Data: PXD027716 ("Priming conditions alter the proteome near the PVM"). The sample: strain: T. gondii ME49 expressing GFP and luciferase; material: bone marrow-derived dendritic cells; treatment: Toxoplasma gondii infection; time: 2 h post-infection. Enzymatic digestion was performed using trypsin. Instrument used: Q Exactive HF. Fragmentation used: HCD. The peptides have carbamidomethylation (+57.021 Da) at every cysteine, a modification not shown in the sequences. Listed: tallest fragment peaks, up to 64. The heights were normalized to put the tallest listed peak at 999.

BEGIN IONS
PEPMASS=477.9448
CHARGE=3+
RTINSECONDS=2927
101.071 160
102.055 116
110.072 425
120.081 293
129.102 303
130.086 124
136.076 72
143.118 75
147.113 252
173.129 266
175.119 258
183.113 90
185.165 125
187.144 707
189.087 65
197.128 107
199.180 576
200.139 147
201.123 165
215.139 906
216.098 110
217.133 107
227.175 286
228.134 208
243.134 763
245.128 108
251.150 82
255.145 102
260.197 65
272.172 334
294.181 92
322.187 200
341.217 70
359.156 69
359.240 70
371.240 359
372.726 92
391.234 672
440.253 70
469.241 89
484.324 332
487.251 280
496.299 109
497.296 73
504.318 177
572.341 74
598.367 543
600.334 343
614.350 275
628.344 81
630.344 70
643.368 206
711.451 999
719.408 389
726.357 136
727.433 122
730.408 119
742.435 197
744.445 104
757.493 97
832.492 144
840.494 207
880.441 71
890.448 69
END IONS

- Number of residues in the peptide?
  Residue count: 12.

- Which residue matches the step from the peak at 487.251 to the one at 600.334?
  Observed 113.083, residue mass 113.084, matched to leucine or isoleucine (L/I).

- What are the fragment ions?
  {"147.113": "y1", "294.181": "y2", "391.234": "y3", "504.318": "y4", "719.408": "y6", "832.492": "y7", "487.251": "b4", "600.334": "b5", "129.102": "y1-H2O", "130.086": "y1-NH3", "469.241": "b4-H2O", "572.341": "a5", "359.156": "int(TQE)", "101.071": "Q immonium", "102.055": "E immonium", "120.081": "F immonium"}

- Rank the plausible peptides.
  KTQEILSQLPFK
Posterior probability: 0.99
Looks chimeric with: TLLISTLHRPM[Oxidation]DLHVFHALR [z=5] - y1 175.119, b2 215.139, y3 359.240, y4 496.299, y5 643.368, y6 742.435